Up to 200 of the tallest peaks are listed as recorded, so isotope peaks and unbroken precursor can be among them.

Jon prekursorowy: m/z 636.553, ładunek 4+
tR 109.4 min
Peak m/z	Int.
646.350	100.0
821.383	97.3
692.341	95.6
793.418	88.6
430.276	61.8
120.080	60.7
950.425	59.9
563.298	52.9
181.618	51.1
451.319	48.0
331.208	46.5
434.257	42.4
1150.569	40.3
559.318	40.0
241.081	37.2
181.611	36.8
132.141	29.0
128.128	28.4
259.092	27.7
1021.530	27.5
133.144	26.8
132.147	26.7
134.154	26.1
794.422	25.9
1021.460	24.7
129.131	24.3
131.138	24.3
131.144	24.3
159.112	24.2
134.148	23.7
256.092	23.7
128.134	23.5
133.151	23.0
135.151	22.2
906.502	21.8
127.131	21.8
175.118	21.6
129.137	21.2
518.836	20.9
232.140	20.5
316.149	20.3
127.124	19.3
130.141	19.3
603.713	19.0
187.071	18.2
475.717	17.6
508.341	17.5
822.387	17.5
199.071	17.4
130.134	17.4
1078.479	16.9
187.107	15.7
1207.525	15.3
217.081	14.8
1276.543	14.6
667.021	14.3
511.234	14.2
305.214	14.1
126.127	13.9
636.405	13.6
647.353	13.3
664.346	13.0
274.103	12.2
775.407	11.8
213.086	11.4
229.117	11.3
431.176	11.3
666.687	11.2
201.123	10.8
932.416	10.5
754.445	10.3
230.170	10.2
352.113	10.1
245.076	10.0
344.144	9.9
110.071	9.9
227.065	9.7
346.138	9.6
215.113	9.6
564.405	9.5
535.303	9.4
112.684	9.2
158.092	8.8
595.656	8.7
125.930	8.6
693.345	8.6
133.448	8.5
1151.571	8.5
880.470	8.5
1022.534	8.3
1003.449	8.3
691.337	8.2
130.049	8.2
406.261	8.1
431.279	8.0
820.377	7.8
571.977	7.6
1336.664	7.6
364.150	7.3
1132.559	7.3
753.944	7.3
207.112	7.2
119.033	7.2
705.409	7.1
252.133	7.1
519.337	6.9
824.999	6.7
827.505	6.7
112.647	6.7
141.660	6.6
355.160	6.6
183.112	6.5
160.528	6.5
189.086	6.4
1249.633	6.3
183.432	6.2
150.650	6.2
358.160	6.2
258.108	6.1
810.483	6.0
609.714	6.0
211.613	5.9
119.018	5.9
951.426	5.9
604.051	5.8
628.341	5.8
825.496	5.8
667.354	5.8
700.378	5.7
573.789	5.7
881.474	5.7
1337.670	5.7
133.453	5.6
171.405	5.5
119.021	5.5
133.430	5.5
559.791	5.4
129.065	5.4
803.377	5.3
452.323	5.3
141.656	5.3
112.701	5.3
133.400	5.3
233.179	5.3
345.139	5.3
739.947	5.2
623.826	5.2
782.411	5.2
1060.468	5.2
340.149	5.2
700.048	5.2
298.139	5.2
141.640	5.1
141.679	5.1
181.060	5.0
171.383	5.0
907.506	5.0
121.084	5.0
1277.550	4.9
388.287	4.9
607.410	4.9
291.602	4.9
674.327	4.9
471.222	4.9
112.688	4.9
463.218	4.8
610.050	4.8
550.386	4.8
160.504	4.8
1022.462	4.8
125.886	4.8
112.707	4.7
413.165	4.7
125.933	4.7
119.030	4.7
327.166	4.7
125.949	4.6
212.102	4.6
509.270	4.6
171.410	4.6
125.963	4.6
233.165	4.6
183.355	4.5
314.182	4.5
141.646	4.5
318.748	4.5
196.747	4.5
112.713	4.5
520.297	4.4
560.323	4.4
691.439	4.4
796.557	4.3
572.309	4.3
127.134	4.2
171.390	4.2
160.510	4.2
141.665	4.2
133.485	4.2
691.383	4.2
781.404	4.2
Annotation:
mz,ion
175.118,y1
232.140,y2
331.208,y3
430.276,y4
559.318,y5
646.350,y6
793.418,y7
906.502,y8
1021.530,y9
1150.569,y10
1249.633,y11
1336.664,y12
434.257,b1
563.298,b2
692.341,b3
821.383,b4
950.425,b5
1021.460,b6
1078.479,b7
1207.525,b8
158.092,y1-17
215.113,y2-17
314.182,y3-17
628.341,y6-18
775.407,y7-18
1132.559,y10-18
674.327,b3-18
803.377,b4-18
932.416,b5-18
1003.449,b6-18
1060.468,b7-18
1276.543,b9-18
406.261,a1
535.303,a2
664.346,a3
129.065,int(AG)
159.112,int(SV-28)
187.071,int(GE)
187.107,int(SV)
189.086,int(ES-28)
199.071,int(ES-18)
201.123,int(VE-28)
217.081,int(ES)
227.065,int(ED-18)
229.117,int(VE)
241.081,int(EE-18)
245.076,int(ED)
256.092,int(GES-18)
258.108,int(EAG)
259.092,int(EE)
274.103,int(GES)
298.139,int(ESV-18)
316.149,int(ESV)
340.149,int(EDI-18)
344.144,int(VED)
345.139,int(AGES)
346.138,int(FSE-18)
358.160,int(EDI)
364.150,int(FSE)
431.176,int(SVED)
463.218,int(DIFS)
120.080,immonium F
305.214,tag ion
126.127,reporter ion
127.124,reporter ion
127.131,reporter ion
127.134,reporter ion
128.128,reporter ion
128.134,reporter ion
129.131,reporter ion
129.137,reporter ion
130.134,reporter ion
130.141,reporter ion
131.138,reporter ion
131.144,reporter ion
132.141,reporter ion
132.147,reporter ion
133.144,reporter ion
133.151,reporter ion
134.148,reporter ion
134.154,reporter ion
135.151,reporter ion
121.084,immonium F iso1
431.279,y4 iso1
560.323,y5 iso1
647.353,y6 iso1
693.345,b3 iso1
794.422,y7 iso1
822.387,b4 iso1
907.506,y8 iso1
951.426,b5 iso1
1022.462,b6 iso1
1022.534,y9 iso1
1151.571,y10 iso1
1277.550,b9-18 iso1
1337.670,y12 iso1
Putative IDs: {"[+304.2071]-EEEEEAGESVEDIFSEVVGR": 0.99}
Molecular formula: C101[13C]7H168N24[15N]2O44; Matched intensity: 71%; Backbone bonds with an ion: 19 of 19; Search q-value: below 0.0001; Measured neutral mass: 2542.183 Da; Order taken from the database: none

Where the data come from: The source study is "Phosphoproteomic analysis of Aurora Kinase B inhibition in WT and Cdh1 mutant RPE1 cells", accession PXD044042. Organism of origin: Homo sapiens. Experimental condition: strain: RPE1; material: cells; tmt mix: wild type and Cdh1 mutant, barasertib and untreated. Enzyme used for proteolysis: trypsin. Measured on Orbitrap Eclipse (HCD).